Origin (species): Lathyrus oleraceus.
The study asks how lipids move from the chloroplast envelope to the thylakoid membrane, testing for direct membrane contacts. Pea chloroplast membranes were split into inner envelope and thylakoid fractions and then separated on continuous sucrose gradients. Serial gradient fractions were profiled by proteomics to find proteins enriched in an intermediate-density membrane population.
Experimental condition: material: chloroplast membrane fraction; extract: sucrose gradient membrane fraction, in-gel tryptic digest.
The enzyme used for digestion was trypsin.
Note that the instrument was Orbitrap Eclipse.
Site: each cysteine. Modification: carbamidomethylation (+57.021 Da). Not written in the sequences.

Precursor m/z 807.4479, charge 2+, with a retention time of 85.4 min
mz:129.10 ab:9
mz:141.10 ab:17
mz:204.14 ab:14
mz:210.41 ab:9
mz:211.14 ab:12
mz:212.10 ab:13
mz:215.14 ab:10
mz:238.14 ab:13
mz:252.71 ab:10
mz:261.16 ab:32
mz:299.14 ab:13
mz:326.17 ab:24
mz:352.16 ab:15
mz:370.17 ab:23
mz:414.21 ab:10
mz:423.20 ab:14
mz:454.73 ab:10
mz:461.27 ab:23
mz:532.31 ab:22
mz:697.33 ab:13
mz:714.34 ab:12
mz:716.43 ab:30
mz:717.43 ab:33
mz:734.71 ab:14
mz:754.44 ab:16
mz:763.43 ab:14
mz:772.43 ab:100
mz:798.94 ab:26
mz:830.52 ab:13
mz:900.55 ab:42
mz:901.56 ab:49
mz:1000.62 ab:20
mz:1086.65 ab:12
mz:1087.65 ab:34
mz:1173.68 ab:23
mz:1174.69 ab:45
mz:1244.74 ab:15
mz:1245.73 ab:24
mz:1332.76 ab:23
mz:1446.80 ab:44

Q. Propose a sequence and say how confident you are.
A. APGGSASSVAIALASLGGK
ID confidence: 0.99

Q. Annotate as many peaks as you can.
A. y2 at 204.14 | y3 at 261.16 | y5 at 461.27 | y6 at 532.31 | y8 at 716.43 | y10 at 900.55 | y12 at 1086.65 | y13 at 1173.68 | y14 at 1244.74 | b5 at 370.17 | b9 at 714.34 | y1-H2O at 129.10 | y18-NH3^2 at 763.43 | b5-H2O at 352.16 | b6-H2O at 423.20 | a2 at 141.10 | p-NH3^2 at 798.94 | int(PGG) at 212.10 | int(PGGS) at 299.14

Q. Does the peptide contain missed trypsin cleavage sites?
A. There are none.

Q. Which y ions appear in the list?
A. y2, y3, y5, y6, y8, y10, y12, y13 and y14.